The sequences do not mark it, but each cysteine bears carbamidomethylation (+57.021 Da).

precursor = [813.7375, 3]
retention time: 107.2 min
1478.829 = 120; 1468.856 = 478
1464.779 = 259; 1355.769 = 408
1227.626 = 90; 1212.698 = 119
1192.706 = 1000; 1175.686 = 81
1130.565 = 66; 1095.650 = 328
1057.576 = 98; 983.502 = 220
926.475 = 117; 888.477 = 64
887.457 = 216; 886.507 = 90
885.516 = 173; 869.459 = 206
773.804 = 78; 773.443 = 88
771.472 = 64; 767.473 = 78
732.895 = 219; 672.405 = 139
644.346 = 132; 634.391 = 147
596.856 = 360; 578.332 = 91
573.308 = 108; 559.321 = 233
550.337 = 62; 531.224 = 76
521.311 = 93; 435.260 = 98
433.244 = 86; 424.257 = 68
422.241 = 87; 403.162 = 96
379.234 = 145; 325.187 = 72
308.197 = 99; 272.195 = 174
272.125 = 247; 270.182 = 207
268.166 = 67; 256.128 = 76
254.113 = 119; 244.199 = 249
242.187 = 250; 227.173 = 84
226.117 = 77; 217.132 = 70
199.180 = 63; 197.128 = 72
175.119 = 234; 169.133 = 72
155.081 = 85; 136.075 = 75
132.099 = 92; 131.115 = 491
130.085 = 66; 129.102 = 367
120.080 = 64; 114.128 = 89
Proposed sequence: [Dimethyl]-STPPLAPTGM[Oxidation]ASGPFGGPQAQQAAR
Estimated probability: 0.40
Precursor neutral mass: 2438.191 Da
Annotation:
- 175.12: y1+
- 573.31: y5+
- 644.35: y6+
- 869.46: y8+
- 926.48: y9+
- 983.50: y10+
- 1130.57: y11+
- 1227.63: y12+
- 120.08: imm(F)

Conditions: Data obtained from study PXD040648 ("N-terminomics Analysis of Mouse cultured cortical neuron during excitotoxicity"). This one is from Mus musculus. Sample details: strain: C57BL/6; material: primary cortical neurons (embryonic, 7 days in vitro); medium: neurobasal medium with B27; extract: N-terminal peptide enrichment (TAILS); fraction: fraction 1. Peptides were generated by digestion with trypsin. Acquisition: HCD on LTQ Orbitrap.